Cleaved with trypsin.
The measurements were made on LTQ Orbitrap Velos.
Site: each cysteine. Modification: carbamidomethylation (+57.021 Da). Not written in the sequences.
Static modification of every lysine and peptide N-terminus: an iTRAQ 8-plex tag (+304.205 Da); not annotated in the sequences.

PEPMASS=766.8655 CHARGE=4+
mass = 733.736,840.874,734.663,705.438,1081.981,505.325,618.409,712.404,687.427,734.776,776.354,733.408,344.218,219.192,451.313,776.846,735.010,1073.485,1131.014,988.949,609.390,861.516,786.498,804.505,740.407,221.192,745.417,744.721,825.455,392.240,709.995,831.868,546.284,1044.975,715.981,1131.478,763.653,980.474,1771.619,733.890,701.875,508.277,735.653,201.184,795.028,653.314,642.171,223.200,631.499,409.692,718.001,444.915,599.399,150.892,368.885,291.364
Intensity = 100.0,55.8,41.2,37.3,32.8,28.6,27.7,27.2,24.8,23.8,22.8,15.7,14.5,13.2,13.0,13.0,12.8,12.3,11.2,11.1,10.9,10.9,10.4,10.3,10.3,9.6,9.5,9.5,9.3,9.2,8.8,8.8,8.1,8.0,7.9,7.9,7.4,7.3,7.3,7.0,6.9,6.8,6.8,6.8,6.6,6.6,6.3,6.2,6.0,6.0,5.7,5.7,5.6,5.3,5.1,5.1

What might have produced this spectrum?
SLLSVGES(ph)NIEDESEHETDGTK
Confidence: 95%

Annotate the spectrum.
b1	392.240
y1	451.313
b2	505.325
y7++	546.284
y3	609.390
b3	618.409
b4-H2O	687.427
b4	705.438
y11++	776.354
b5-H2O	786.498
b5	804.505
y5	825.455
y12-H2O++	831.868
y12++	840.874
b6	861.516
y15-H3PO4++	988.949
y17-H3PO4++	1081.981

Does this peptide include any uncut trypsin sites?
None were missed.

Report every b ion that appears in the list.
b1, b2, b3, b4, b5 and b6.

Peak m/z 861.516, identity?
The ion at m/z 861.516 is b6, corresponding to the first 6 residues (SLLSVG), charge 1+.